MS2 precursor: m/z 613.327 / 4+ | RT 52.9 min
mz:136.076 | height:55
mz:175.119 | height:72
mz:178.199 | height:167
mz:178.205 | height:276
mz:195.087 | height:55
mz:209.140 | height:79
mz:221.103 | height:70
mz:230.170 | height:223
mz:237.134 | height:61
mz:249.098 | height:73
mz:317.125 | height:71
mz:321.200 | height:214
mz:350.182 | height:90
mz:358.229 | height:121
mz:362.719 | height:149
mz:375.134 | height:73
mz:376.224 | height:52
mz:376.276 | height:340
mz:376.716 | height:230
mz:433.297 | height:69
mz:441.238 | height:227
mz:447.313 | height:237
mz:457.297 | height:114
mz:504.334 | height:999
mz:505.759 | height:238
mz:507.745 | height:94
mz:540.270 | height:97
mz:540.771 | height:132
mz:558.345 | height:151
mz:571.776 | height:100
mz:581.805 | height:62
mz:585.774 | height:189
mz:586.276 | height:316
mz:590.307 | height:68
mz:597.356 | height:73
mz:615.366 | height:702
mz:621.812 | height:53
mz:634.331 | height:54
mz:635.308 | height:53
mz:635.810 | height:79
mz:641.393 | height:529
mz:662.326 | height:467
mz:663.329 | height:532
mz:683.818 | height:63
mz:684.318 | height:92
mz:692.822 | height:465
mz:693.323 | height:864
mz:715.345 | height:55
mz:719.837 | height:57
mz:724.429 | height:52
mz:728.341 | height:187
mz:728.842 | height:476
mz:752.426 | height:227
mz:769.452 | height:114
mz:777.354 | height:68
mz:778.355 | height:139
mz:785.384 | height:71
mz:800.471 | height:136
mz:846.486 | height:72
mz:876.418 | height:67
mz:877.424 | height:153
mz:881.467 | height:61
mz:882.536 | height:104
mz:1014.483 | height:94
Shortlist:
- (tmt)-GAVTGHEEC(cam)VDALLQHGAK(tmt) - 99%
Mods: a TMT 6/10/11-plex tag on the N-terminus, carbamidomethylation on C9 and a TMT 6/10/11-plex tag on K19 | Formula: C99[13C]8H174N28[15N]2O33S | Protein: Serine/threonine-protein phosphatase 6 regulatory ankyrin repeat subunit A (Ankrd28, Q505D1) | Protein positions: 693-711 | Observed mass: 2449.279 Da
Ions assigned: GH internal (195.09) | cleaved tag (230.17) | y_4^2 (321.20) | b_2 (358.23) | C(cam)VD internal (375.13) | y_1 (376.28) | b_6^2 (376.72) | b_7^2 (441.24) | y_2 (447.31) | b_3 (457.30) | y_3 (504.33) | b_8^2 (505.76) | b_4 (558.35) | b_9^2 (585.77) | b_5-H2O (597.36) | b_5 (615.37) | b_10^2 (635.31) | b_10^2 M+1 (635.81) | y_4 (641.39) | b_11-H2O^2 (683.82) | b_11-H2O^2 M+1 (684.32) | b_11^2 (692.82) | a_6 (724.43) | b_12^2 (728.34) | b_6 (752.43) | y_5 (769.45) | b_7 (881.47) | y_6 (882.54)

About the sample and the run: The biological source of the sample is Mus musculus. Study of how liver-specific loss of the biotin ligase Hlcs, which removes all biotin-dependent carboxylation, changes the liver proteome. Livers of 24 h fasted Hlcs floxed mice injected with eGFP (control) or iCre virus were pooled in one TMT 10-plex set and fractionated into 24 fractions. Conditions of this sample: run type: fraction series; material: liver; genotype: Hlcs floxed; time: 24 h fasted; tmt mix: eGFP-injected control and iCre-injected Hlcs liver knockout; fraction: 13. The proteins had been digested by trypsin. Which instrument and fragmentation? Orbitrap Fusion Lumos and HCD.